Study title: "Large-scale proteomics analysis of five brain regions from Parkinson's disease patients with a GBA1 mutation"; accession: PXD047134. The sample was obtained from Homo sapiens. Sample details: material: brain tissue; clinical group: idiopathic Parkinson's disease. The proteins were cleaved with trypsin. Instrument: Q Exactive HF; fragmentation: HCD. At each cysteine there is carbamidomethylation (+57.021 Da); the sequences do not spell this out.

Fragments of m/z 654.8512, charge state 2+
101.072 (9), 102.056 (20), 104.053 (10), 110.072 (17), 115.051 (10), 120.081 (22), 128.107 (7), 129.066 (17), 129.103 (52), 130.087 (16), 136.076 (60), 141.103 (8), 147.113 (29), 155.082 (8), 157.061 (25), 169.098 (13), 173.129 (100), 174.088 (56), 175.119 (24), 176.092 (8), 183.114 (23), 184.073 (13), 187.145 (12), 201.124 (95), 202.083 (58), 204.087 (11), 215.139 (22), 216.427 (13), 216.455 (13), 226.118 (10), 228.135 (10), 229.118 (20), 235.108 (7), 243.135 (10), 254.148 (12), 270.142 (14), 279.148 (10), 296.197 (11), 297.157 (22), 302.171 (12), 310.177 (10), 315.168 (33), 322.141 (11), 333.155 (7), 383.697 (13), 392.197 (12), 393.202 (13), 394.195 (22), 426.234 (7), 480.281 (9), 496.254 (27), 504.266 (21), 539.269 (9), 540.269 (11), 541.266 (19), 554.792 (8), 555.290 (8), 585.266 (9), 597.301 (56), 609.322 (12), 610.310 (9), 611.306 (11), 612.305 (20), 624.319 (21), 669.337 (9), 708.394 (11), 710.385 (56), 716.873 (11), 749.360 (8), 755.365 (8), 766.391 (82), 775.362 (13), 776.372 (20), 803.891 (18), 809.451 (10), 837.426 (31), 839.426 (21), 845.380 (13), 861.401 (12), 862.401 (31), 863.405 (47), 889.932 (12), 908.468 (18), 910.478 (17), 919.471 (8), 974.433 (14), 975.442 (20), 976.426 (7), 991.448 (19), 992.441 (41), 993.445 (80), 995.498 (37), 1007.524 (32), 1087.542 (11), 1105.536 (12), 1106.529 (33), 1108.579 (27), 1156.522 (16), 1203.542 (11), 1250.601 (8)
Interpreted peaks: [(147.113, "y1 +K"), (310.177, "y2 +Y"), (480.281, "y4 +GI"), (609.322, "y5 +E"), (708.394, "y6 +V"), (839.426, "y7 +M"), (910.478, "y8 +A"), (1007.524, "y9 +P"), (504.266, "y9++"), (1108.579, "y10 +T"), (554.792, "y10++"), (201.124, "b2 +TV"), (302.171, "b3 +T"), (129.103, "y1-H2O"), (130.087, "y1-NH3"), (183.114, "b2-H2O"), (173.129, "a2"), (102.056, "E immonium"), (104.053, "M immonium"), (136.076, "Y immonium"), (555.290, "y10++ M+1")]
First choice: TVTPAMVEGIYK (prob. 99%)
Modified residues: none
Elemental formula: C59H97N13O18S
Explained intensity: 28%
Residues whose order the peaks leave open: T1-V2, G9-I10